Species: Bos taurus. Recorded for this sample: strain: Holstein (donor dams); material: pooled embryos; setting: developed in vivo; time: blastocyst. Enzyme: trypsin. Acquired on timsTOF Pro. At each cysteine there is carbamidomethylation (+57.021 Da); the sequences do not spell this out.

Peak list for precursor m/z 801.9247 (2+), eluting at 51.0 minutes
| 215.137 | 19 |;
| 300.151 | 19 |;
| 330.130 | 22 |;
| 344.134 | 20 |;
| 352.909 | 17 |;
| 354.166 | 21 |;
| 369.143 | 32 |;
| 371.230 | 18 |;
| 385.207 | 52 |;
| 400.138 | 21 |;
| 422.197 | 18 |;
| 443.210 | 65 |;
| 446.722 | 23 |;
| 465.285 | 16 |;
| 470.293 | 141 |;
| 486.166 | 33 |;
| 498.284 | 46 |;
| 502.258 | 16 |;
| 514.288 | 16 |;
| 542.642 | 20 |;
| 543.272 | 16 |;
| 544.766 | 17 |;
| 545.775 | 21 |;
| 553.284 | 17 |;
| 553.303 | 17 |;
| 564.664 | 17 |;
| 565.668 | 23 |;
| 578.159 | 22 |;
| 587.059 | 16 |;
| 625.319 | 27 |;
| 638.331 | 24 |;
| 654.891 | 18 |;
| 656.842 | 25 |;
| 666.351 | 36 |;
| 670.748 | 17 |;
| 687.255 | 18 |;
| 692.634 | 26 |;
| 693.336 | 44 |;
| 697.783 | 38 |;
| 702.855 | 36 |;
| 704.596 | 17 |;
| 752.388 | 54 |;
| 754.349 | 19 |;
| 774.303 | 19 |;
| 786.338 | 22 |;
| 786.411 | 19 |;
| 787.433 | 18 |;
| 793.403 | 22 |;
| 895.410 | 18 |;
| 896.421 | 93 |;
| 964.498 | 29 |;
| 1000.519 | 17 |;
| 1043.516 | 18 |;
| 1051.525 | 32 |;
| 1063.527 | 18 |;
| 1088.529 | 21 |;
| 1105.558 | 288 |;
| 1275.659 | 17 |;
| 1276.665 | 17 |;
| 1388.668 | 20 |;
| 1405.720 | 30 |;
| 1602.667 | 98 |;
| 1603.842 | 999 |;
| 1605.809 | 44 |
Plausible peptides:
- VVEGLPINDFSREK (99%)
Modified residues: none
Formula: C71H115N19O23
Monoisotopic mass: 1601.8413 Da
Precursor mass error: -4.0 ppm
Explained intensity: 27%
Source protein: Malate dehydrogenase, cytoplasmic (MDH1, Q3T145)
Neutral mass: 1601.835 Da
Order not shown by the fragments: P6-I7, N8-D9, F10-K14
Peak labels: 300.15 [EGL internal] | 385.21 [b4] | 470.29 [a5] | 498.28 [b5] | 502.26 [y4-NH3] | 544.77 [y9-NH3++] | 553.28 [y9++] | 638.33 [y11++] | 666.35 [y5] | 702.86 [y12++] | 752.39 [y13++] | 793.40 [precursor-NH3++] | 895.41 [y7] | 1088.53 [y9-NH3] | 1105.56 [y9] | 1275.66 [y11] | 1276.67 [y11 iso1]